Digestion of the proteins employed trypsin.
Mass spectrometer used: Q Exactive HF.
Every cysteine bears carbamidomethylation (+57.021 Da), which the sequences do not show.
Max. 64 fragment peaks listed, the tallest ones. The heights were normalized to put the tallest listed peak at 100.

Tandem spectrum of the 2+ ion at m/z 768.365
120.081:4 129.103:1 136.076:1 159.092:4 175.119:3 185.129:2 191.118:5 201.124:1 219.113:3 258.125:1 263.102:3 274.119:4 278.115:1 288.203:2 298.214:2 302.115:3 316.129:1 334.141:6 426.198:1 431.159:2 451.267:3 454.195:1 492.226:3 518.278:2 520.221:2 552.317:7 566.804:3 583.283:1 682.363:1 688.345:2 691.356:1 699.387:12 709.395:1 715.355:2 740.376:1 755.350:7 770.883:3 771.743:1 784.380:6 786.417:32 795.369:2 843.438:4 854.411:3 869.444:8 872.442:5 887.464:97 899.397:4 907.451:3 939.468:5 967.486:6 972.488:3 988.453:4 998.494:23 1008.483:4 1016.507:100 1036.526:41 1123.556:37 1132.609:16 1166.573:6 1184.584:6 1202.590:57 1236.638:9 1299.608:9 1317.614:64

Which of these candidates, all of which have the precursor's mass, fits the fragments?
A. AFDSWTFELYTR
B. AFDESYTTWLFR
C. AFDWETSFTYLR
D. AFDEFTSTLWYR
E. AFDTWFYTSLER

C; AFDWETSFTYLR. Looking at matched b and y ions, we get 6 for A, 5 for B, 13 for C, 5 for D and 5 for E.

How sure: high, 99%
Explained peaks:
| m/z | ion |
|---|---|
| 120.081 | immonium F |
| 136.076 | immonium Y |
| 159.092 | immonium W |
| 175.119 | y1+ |
| 191.118 | a2+ |
| 219.113 | b2+ |
| 263.102 | int FD |
| 274.119 | int DW-CO |
| 288.203 | y2+ |
| 302.115 | int DW |
| 316.129 | b3-H2O+ |
| 334.141 | b3+ |
| 431.159 | int DWE |
| 451.267 | y3+ |
| 492.226 | a4+ |
| 520.221 | b4+ |
| 552.317 | y4+ |
| 682.363 | y5-NH3+ |
| 699.387 | y5+ |
| 786.417 | y6+ |
| 887.464 | y7+ |
| 998.494 | y8-H2O+ |
| 1016.507 | y8+ |
| 1184.584 | y9-H2O+ |
| 1202.590 | y9+ |
| 1299.608 | y10-H2O+ |
| 1317.614 | y10+ |